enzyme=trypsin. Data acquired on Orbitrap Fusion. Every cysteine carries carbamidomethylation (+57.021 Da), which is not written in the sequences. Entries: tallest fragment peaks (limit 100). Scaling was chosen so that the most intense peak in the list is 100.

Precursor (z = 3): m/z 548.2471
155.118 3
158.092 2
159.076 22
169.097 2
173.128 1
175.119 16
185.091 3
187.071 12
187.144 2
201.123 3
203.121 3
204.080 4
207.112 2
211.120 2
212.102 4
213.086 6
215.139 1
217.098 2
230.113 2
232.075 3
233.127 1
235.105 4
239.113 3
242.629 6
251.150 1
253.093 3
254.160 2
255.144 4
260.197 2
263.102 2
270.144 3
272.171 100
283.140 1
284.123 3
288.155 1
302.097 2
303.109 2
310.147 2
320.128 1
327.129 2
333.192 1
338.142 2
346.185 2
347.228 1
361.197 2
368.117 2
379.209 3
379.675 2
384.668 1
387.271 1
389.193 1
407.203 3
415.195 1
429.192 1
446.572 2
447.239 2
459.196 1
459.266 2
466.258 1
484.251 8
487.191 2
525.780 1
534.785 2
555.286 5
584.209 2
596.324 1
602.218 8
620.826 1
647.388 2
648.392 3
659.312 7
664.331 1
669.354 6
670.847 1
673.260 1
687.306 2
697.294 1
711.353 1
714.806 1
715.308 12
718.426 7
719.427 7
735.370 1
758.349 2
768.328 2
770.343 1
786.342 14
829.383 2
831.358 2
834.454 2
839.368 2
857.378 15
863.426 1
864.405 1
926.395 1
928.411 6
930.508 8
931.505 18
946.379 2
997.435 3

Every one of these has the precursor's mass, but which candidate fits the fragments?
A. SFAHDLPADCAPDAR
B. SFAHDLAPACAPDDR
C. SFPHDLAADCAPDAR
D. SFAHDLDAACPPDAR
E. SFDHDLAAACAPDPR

The answer is E.

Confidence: secure
Assignments: 158.092 (y1-NH3); 169.097 (internal-AP); 175.119 (y1); 185.091 (internal-PD-CO); 204.080 (internal-AC-CO); 207.112 (a2); 213.086 (internal-PD); 217.098 (b2-H2O); 232.075 (internal-AC); 235.105 (b2); 242.629 (y4 2+); 253.093 (internal-DH); 254.160 (y2-H2O); 255.144 (y2-NH3); 263.102 (internal-FD); 272.171 (y2); 284.123 (internal-APD); 303.109 (internal-AAC); 368.117 (internal-DHD); 384.668 (b7-H2O 2+); 429.192 (b8 2+); 459.196 (a4); 484.251 (y4); 487.191 (b4); 555.286 (y5); 584.209 (b5-H2O); 602.218 (b5); 687.306 (a6); 697.294 (b6-H2O); 715.308 (b6); 758.349 (a7); 768.328 (b7-H2O); 786.342 (b7); 829.383 (a8); 839.368 (b8-H2O); 857.378 (b8); 928.411 (b9)